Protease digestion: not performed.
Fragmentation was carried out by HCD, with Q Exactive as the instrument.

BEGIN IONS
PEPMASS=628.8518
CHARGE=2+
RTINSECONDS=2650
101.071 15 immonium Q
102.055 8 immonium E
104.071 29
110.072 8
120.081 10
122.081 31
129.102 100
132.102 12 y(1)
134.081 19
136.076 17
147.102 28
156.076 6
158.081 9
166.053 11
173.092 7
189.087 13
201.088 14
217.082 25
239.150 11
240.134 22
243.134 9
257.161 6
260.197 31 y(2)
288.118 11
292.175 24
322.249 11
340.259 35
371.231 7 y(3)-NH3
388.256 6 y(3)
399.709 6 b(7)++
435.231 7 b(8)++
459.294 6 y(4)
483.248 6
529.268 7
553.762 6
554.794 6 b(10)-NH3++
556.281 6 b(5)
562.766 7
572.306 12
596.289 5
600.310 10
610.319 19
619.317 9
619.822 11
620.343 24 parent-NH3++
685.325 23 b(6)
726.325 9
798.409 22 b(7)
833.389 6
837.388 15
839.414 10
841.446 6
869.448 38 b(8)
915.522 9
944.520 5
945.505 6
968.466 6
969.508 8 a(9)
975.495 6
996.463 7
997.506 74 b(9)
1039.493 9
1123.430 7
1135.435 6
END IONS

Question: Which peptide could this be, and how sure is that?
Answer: REAQAELAQKL 99%